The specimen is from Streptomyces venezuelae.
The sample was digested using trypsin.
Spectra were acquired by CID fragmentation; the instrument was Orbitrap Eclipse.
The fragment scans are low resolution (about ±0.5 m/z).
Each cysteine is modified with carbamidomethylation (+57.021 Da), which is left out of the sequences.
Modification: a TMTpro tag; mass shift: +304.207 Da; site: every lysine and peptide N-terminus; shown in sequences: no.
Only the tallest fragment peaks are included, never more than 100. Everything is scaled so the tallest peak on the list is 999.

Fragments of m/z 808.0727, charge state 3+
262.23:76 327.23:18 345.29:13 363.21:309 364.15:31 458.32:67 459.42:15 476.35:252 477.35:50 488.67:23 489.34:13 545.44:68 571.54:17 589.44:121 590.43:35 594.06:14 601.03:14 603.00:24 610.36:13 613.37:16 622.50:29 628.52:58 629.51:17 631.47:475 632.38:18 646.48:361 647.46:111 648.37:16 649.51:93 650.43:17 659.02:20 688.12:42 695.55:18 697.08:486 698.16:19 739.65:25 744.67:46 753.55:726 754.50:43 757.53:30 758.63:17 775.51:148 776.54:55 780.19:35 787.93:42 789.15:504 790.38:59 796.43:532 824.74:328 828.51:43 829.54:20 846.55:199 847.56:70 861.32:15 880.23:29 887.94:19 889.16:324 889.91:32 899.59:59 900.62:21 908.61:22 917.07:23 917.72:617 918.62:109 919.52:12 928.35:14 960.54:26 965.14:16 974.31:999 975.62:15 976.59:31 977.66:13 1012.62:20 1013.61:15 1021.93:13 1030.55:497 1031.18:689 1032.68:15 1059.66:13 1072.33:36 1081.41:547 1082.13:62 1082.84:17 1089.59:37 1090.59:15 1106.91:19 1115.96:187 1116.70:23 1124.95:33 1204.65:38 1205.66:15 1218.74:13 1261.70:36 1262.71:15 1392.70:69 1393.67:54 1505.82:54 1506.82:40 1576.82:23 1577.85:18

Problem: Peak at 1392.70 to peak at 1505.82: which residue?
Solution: Measured gap 113.12 versus residue mass 113.08: a match to leucine or isoleucine (L/I).

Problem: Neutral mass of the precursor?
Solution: The expression (m/z − 1.00728) × 3 evaluates to 2421.196 Da.

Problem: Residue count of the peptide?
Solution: Number of residues: 20.

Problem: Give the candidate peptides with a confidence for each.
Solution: ETNPDDLDGMIAAEGILTSR
P(correct): 0.99
Competing matches: none

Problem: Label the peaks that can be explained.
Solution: 262.23 = y2 | 363.21 = y3 | 364.15 = y3 isotope | 458.32 = y4-H2O | 459.42 = y4-H2O isotope | 476.35 = y4 | 477.35 = y4 isotope | 589.44 = y5 | 590.43 = y5 isotope | 628.52 = y6-H2O | 629.51 = y6-H2O isotope | 631.47 = b3-H2O or b9 2+ | 646.48 = y6 | 647.46 = y6 isotope | 649.51 = b3 | 650.43 = b3 isotope | 697.08 = b10 2+ | 753.55 = b11 2+ | 757.53 = y7-H2O | 758.63 = y7-H2O isotope | 775.51 = y7 | 776.54 = y7 isotope | 789.15 = b12 2+ | 824.74 = b13 2+ | 828.51 = y8-H2O | 846.55 = y8 | 847.56 = y8 isotope | 889.16 = b14 2+ | 899.59 = y9-H2O | 908.61 = b15-H2O 2+ | 917.72 = b15 2+ or y9 | 974.31 = b16 2+ | 976.59 = b6 | 977.66 = b6 isotope | 1030.55 = b17 2+ or y10 | 1081.41 = b18 2+ | 1089.59 = b7 | 1090.59 = b7 isotope | 1115.96 = b19-H2O 2+ | 1204.65 = b8 | 1205.66 = b8 isotope | 1218.74 = y12 | 1261.70 = b9 | 1262.71 = b9 isotope | 1392.70 = b10 | 1393.67 = b10 isotope | 1505.82 = b11 | 1506.82 = b11 isotope | 1576.82 = b12 | 1577.85 = b12 isotope

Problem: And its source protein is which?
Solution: Pyruvate, phosphate dikinase (DEJ48_26685, A0A5P2C218), residues 440 to 459 (shared; other genes: 3).

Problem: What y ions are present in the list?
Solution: y2, y3, y4, y5, y6, y7, y8 and y12.